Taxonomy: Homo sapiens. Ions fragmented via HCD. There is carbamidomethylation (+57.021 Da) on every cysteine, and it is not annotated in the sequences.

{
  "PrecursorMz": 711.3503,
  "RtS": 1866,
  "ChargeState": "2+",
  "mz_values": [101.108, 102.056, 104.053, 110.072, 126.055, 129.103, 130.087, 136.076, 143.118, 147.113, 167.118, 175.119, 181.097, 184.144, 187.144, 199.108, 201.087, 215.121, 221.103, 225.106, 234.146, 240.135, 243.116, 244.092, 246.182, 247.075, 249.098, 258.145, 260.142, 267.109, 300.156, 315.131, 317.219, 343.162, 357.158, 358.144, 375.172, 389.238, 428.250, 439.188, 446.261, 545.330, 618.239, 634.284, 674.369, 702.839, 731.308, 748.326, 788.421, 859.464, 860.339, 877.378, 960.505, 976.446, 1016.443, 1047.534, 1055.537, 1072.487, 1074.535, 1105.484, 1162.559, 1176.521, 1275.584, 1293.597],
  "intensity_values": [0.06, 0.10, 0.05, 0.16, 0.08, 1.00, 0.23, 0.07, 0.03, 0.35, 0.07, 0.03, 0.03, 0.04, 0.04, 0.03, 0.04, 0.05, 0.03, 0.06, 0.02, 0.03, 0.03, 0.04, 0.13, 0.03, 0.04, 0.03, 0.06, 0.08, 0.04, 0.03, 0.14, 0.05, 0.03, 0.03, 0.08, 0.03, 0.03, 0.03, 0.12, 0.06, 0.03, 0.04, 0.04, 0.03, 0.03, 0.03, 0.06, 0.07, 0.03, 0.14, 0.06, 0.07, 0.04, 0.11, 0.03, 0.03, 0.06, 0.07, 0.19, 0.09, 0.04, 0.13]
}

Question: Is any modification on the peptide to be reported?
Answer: Modifications to report: none.

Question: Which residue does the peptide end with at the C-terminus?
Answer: Lysine, K.

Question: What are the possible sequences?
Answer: KMDSTANEVEAVK, probability 0.99

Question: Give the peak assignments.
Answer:
ion	m/z
y1-H2O	129.103
y1	147.113
y1-NH3	130.087
y11	1162.559
y3	317.219
b8	877.378
y12	1293.597
y2	246.182
y4	446.261
y10	1047.534
Imm-E	102.056
b11	1176.521
b3	375.172
b10	1105.484
y8	859.464
b9	976.446
y9	960.505
a1	101.108
y5	545.330
y7	788.421
b2	260.142
Imm-M	104.053
int(NEV)	343.162
b12	1275.584
int(NE)	244.092
b6	634.284
int(EA)	201.087
y6	674.369
int(VEA)	300.156
b7-NH3	731.308
precursor-NH3^2	702.839
y4-H2O	428.250
b3-NH3	358.144
int(ANE)	315.131
b8-NH3	860.339
b3-H2O	357.158
b8^2	439.188
b2-NH3	243.116
int(MD)	247.075
b7	748.326